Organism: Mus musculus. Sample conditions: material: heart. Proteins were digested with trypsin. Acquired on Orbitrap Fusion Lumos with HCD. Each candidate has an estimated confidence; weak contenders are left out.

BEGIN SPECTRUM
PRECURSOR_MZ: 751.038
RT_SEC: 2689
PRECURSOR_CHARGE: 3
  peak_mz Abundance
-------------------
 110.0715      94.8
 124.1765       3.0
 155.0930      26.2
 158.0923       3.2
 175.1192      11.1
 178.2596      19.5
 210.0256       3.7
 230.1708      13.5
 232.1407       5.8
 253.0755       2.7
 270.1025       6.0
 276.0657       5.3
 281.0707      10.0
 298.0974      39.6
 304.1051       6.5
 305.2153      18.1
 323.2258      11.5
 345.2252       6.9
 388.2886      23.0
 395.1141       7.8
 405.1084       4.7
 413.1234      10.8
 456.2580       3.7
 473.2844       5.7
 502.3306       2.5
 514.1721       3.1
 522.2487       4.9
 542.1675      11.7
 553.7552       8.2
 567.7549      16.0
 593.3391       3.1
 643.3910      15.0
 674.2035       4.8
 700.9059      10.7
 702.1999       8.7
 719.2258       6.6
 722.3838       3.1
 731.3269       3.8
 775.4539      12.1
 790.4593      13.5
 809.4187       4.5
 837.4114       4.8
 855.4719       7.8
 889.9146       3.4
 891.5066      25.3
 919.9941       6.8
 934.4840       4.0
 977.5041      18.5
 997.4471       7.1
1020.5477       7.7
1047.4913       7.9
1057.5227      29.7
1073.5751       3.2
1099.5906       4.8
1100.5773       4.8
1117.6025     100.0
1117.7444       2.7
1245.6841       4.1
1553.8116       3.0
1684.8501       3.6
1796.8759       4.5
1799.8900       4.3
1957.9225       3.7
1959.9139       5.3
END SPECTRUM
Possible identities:
1) HC[Carbamidomethyl]DEC[Carbamidomethyl]K[TMTpro]PETFGLQLGR (prob. 0.99)
Chemical formula: C89[13C]7H152N26[15N]2O30S2
Calculated mass: 2250.0846 Da
Share of listed intensity explained: 72%
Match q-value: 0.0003
Order not shown by the fragments: G11-L12
Fragment matches:
y10 1117.6025
imm. H 110.0715
b2 298.0974
y15++ 1057.5227
y8 891.5066
y14++ 977.5041
tag ion 305.2153
b6++ 567.7549
y6 643.3910
y7 790.4593
y11++ 775.4539
b4 542.1675
y1 175.1192
b3 413.1234
b5 702.1999
b3-H2O 395.1141
y12++ 855.4719
y9 1020.5477
y3 345.2252
y13++ 919.9941
a2 270.1025
y2 232.1407
y4 473.2844
int(C[Carbamidomethyl]D) 276.0657
y10-NH3 1100.5773
a5 674.2035
y10-H2O 1099.5906
int(DEC[Carbamidomethyl]K[TMTpro]) 837.4114
int(C[Carbamidomethyl]DE) 405.1084
b9++ 731.3269
y4-NH3 456.2580
b12++ 889.9146
y1-NH3 158.0923
a4 514.1721
int(C[Carbamidomethyl]K[TMTpro]) 593.3391
int(EC[Carbamidomethyl]K[TMTpro]) 722.3838